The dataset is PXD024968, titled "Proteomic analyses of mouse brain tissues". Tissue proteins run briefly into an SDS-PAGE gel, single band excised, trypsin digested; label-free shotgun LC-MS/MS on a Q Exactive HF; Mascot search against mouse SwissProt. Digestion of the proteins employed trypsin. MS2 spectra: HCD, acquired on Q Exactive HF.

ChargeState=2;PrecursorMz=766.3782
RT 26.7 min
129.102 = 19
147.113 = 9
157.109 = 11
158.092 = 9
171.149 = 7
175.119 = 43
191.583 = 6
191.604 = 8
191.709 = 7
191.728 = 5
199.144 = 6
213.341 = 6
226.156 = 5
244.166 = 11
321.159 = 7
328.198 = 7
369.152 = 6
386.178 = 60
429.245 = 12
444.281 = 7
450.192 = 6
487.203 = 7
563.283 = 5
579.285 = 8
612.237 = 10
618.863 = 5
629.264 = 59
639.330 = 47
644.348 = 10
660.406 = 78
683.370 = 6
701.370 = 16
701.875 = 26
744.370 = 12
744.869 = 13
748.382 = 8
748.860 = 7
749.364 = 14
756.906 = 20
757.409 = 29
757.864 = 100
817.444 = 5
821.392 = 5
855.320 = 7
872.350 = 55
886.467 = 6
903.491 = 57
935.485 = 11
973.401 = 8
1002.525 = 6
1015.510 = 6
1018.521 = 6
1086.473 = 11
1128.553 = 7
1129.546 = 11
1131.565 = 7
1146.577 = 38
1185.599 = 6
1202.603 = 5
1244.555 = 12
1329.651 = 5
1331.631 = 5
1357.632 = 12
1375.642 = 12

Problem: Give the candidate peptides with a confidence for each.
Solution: RNDQDQDTITGLR, probability 0.99

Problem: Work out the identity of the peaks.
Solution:
| m/z | ion |
|---|---|
| 175.12 | y1 +R |
| 660.41 | y6 |
| 903.49 | y8 +QD |
| 1018.52 | y9 +D |
| 1146.58 | y10 +Q |
| 1375.64 | y12 +ND |
| 386.18 | b3 +RND |
| 629.26 | b5 +QD |
| 872.35 | b7 +QD |
| 973.40 | b8 +T |
| 487.20 | b8 2+ |
| 1086.47 | b9 +I |
| 1244.56 | b11 +TG |
| 1357.63 | b12 +L |
| 157.11 | y1-H2O |
| 158.09 | y1-NH3 |
| 328.20 | y3-NH3 |
| 429.25 | y4-NH3 |
| 886.47 | y8-NH3 |
| 1129.55 | y10-NH3 |
| 369.15 | b3-NH3 |
| 612.24 | b5-NH3 |
| 855.32 | b7-NH3 |
| 757.86 | p-NH3 2+ |

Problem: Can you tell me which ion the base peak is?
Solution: Assignment for m/z 757.864: p-NH3 2+, i.e. the whole peptide after loss of ammonia.

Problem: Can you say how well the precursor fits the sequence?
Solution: Error +2.1 ppm vs. calculated m/z 766.3766.

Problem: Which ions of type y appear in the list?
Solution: y1, y6, y8, y9, y10 and y12.